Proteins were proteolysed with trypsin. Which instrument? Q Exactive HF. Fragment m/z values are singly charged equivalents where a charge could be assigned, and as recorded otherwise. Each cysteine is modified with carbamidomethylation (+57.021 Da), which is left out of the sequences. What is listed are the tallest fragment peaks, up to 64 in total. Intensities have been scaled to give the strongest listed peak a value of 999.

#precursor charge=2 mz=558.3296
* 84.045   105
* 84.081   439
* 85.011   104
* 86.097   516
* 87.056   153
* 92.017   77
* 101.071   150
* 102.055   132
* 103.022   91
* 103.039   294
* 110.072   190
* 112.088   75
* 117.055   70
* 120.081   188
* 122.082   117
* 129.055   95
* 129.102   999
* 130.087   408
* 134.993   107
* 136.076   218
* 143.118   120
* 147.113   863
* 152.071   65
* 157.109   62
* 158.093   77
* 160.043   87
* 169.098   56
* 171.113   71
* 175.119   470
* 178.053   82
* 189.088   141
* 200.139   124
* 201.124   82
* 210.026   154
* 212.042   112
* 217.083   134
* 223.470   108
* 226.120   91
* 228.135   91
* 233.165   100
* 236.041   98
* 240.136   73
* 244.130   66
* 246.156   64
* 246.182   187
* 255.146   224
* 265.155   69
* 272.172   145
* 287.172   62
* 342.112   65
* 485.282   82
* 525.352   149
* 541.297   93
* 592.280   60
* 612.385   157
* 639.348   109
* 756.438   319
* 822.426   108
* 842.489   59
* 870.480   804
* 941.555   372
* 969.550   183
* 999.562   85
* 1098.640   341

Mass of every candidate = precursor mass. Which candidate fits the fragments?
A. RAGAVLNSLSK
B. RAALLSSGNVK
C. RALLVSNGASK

The answer is B. Match counts for b and y ions: 3 for A, 8 for B and 3 for C.

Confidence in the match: almost certain
Ions assigned: y1 147.113, y2 246.182, b5 525.352, b6 612.385, b8 756.438, b9 870.480, b10 969.550, b10^2+ 485.282, y1-H2O 129.102, y1-NH3 130.087, y5-NH3^2+ 244.130, a9 842.489, a10 941.555, Imm-K-NH3 84.081, Imm-L/I 86.097, Imm-N 87.056, Imm-R-NH3 112.088